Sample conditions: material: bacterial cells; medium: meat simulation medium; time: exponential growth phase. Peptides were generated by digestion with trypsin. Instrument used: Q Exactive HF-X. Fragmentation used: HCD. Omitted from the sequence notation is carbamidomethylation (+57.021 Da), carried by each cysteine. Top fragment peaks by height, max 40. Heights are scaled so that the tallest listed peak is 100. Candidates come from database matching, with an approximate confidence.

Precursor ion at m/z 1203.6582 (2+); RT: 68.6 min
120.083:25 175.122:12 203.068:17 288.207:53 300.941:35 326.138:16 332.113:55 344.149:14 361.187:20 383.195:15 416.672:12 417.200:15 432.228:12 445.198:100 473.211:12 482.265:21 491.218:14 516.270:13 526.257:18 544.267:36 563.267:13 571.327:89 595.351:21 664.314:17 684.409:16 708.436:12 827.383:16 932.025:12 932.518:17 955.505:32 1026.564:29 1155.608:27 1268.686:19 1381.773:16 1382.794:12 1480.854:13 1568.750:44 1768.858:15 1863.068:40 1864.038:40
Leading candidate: SDELVPGDIVLLEAGDVIPADLR
Certainty: almost certain
Close rivals: none
PTMs: none
Molecular formula: C106H176N26O37
Bond coverage: 13 of 22
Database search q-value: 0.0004
Protein: P-type Ca(2+) transporter (RAK27_10050, A0AAW9K9P9)
Location: 136-158
Precursor neutral mass: 2405.302 Da
Order not shown by the fragments: S1-D2, P6-I9, A14-V17, P19-D21
Assignments: y1+ (175.122); b2+ (203.068); y2+ (288.207); b3+ (332.113); PGDI internal (383.195); a4+ (417.200); b4+ (445.198); PGDIV internal (482.265); a5+ (516.270); b5-H2O+ (526.257); b5+ (544.267); y5+ (571.327); PGDIVL internal (595.351); y6+ (684.409); y18++ (932.025); y18++ isotope (932.518); y10+ (1026.564); y11+ (1155.608); y12+ (1268.686); y13+ (1381.773); y14+ (1480.854); y18+ (1863.068)
Likely co-fragmented peptide: EVDFFSIGTNDLIQYTMAADR, 2+, precursor 1203.58. Ions: b3+ (344.149); y3+ (361.187); b4+ (491.218); y5+ (563.267); y6+ (664.314); y7+ (827.383); y14+ (1568.750)